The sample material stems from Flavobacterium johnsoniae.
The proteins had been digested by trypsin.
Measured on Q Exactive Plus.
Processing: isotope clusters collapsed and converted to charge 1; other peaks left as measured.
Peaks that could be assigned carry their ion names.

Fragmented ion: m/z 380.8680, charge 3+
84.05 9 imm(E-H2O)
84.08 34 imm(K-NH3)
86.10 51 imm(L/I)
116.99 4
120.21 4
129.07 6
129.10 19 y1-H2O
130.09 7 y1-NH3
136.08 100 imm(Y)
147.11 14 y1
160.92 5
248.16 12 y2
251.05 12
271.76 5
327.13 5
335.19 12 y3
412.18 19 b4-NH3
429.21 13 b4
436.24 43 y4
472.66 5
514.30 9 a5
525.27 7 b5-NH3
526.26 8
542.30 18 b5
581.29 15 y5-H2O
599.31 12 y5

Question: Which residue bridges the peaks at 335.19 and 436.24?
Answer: Gap 101.05: threonine (T), residue mass 101.05.

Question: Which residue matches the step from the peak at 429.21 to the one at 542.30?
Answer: Here the gap is 113.09, a match for leucine or isoleucine (L/I) with its residue mass of 113.08.

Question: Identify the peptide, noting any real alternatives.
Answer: KEGNIYTSTK
Estimated confidence: 99%

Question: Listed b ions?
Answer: b4 and b5.

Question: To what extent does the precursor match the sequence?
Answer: -0.1 ppm, based on a calculated m/z of 380.8680.

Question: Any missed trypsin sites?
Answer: 1; cleavage was missed after K1.